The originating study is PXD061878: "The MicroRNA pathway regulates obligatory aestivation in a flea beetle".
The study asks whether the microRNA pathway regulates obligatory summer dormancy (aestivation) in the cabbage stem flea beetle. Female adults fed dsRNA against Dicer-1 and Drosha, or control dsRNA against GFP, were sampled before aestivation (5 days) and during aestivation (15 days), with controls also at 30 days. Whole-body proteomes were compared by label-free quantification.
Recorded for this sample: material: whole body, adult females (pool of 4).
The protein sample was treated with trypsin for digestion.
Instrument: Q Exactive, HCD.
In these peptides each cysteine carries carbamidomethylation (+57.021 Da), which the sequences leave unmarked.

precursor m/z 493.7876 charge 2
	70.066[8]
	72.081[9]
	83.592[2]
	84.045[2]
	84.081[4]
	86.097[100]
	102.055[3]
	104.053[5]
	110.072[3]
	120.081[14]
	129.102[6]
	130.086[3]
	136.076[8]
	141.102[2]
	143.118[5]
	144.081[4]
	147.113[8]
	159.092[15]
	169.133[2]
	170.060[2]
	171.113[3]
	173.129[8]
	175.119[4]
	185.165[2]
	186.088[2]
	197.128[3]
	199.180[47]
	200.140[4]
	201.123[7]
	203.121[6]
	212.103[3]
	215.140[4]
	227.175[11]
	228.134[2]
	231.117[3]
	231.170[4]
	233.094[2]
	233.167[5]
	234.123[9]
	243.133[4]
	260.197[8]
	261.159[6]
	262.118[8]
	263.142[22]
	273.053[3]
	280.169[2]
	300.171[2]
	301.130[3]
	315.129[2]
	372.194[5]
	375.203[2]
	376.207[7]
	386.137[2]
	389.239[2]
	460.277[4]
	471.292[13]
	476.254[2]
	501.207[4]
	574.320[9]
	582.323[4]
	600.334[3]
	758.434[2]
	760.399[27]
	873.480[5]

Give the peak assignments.
86.097 (imm. L/I), 199.180 (a2), 760.399 (y6), 159.092 (imm. W), 227.175 (b2), 574.320 (y5), 147.113 (y1), 260.197 (y2), 129.102 (y1-H2O), 873.480 (y7), 215.140 (internal-EL-CO), 460.277 (y4), 84.081 (imm. K-NH3), 501.207 (internal-WNAE), 243.133 (internal-EL), 102.055 (imm. E), 301.130 (internal-WN), 130.086 (y1-NH3), 84.045 (imm. E-H2O), 389.239 (y3), 315.129 (internal-NAE), 186.088 (internal-NA), 300.171 (internal-LW)

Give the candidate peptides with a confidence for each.
LLWNAELK
Match probability: 99%

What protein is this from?
NAD-dependent epimerase/dehydratase domain-containing protein (PSYICH_LOCUS5236, A0A9P0CJ17), residues 42 to 49.